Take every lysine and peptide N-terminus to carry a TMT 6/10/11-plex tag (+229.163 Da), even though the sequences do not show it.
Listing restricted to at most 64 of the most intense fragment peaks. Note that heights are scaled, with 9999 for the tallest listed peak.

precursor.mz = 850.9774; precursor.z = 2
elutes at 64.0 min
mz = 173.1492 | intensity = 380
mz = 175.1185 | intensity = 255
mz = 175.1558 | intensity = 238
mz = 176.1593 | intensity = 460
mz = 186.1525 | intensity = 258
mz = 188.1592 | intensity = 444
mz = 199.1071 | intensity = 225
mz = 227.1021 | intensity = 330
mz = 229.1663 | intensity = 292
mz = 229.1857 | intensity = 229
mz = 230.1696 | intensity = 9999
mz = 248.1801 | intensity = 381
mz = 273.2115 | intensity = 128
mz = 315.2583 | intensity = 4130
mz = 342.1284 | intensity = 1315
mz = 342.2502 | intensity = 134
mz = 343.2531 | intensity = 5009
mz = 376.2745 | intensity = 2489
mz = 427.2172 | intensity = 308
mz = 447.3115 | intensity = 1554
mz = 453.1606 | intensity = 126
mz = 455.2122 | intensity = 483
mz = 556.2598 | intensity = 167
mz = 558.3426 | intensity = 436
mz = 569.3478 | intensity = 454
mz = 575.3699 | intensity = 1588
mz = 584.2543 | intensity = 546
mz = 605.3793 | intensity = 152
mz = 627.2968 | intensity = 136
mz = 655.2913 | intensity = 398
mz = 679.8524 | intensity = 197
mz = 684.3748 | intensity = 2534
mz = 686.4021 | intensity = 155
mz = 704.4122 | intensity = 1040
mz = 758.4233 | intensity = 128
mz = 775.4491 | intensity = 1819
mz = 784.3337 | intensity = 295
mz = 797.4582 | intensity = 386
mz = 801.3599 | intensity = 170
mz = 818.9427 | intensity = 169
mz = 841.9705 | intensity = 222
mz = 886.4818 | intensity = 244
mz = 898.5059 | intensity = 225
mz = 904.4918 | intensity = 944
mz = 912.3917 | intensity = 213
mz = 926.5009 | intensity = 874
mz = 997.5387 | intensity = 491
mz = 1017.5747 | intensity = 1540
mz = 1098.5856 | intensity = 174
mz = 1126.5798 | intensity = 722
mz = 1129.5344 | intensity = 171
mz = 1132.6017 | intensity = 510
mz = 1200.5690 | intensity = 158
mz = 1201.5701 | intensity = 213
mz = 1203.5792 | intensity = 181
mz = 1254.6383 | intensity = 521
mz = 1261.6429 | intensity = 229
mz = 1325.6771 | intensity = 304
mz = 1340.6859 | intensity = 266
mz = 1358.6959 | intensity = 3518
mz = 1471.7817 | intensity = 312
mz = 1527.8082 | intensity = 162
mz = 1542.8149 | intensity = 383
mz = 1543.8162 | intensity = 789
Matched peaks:
376.2745 → y1
447.3115 → y2
575.3699 → y3
704.4122 → y4
775.4491 → y5
904.4918 → y6
1017.5747 → y7
1132.6017 → y8
1261.6429 → y9
1358.6959 → y10
679.8524 → y10^2+
343.2531 → b1
569.3478 → b3
684.3748 → b4
797.4582 → b5
926.5009 → b6
997.5387 → b7
1126.5798 → b8
1254.6383 → b9
1325.6771 → b10
558.3426 → y3-17
686.4021 → y4-18
758.4233 → y5-17
886.4818 → y6-18
1340.6859 → y10-18
315.2583 → a1
898.5059 → a6
1098.5856 → a8
841.9705 → parent-18^2+
199.1071 → int PE-28
227.1021 → int PE
342.1284 → int PED
455.2122 → int PEDL
584.2543 → int PEDLE
655.2913 → int PEDLEA
230.1696 → cleaved tag
First choice: LPEDLEAEQAK (prob. 99%)
Molecular formula: C69[13C]8H127N15[15N]2O25
Cleavages seen: 10 of 10
Species: Drosophila melanogaster
Order not shown by the fragments: none

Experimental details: The sample comes from Drosophila melanogaster. The sample: run type: fraction series; strain: w1118; material: thorax (skeletal muscle), male; mixed conditions: age 1 week and 8 weeks; fraction: 3. Digestion was done with trypsin. Instrument: Orbitrap Fusion; fragmentation: HCD.